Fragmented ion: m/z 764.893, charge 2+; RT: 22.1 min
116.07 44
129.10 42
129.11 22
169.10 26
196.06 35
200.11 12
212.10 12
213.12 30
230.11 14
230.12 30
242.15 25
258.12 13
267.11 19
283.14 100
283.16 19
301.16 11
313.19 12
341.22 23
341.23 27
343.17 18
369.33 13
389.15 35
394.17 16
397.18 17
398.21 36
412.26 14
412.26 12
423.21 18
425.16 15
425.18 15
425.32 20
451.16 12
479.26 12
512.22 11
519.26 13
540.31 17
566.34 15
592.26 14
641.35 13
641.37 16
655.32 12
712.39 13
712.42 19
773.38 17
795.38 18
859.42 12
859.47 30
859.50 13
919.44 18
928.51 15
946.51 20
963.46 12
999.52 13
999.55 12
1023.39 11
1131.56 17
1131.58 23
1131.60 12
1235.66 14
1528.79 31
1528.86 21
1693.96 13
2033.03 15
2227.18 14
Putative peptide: VIQAQTAFSANPANP, very high, 99%
Mods: none
Chemical formula: C67H105N19O22
Monoisotopic mass: 1527.7682 Da
Cleavages seen: 11 of 14
Protein match: Syntenin-1 (SDCBP, O00560)
Residues: 15-29
Taxon: Homo sapiens
Observed mass: 1527.771 Da
Order not fixed by the main ion series: V1-Q3, A10-N11
Peak labels:
ion	m/z
y_1+	116.07
y_2-H2O+	212.10
y_2+	230.11
y_3-H2O+	283.14
y_3+	301.16
int(IQA)	313.19
b_3+	341.22
int(NPAN)	397.18
y_4+	398.21
b_4+	412.26
b_5+	540.31
b_6+	641.37
b_7+	712.39
b_8+	859.47
b_9-H2O+	928.51
b_9+	946.51
b_10-H2O+	999.52
b_11+	1131.58
prec+	1528.79

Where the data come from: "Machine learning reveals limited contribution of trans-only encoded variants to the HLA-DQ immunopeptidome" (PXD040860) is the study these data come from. Sample origin: Homo sapiens. These peptides were analyzed without prior protease digestion. What were the spectra measured on? TripleTOF 5600.